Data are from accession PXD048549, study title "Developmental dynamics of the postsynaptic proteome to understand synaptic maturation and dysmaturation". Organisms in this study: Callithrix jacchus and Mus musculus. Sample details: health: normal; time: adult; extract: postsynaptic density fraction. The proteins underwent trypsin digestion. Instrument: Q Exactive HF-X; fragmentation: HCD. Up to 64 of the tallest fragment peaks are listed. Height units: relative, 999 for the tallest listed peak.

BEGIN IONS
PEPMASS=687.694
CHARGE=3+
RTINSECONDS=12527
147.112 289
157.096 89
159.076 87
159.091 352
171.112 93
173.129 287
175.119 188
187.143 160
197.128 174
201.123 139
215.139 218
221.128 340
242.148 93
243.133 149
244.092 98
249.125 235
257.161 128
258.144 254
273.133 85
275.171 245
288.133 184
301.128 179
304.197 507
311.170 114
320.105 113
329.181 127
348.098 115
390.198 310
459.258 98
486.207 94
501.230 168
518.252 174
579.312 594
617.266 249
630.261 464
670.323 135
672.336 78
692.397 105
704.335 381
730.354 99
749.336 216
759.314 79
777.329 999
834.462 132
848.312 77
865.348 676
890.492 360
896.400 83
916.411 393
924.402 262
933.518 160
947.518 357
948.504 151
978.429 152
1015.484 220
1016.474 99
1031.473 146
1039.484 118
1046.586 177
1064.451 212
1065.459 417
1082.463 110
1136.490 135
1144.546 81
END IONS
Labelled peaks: {"147.112": "y1", "579.312": "y5", "692.397": "y6", "890.492": "y8", "947.518": "y9", "1046.586": "y10", "617.266": "b6", "730.354": "b7", "916.411": "b9", "1015.484": "b10"}
Potential peptides:
* SHSTGFIEGVVGPTLPSTFK 90%
Mods: none
Calculated mass: 2060.0579 Da
Share of listed intensity explained: 21%
Cleavages seen: 9 of 19
Protein match: non-specific serine/threonine protein kinase (NUAK1, F7DDD3)
Organism: Callithrix jacchus
Precursor neutral mass: 2060.060 Da
Residues whose order the peaks leave open: S1-F6, E8-G9, P13-T14, P16-F19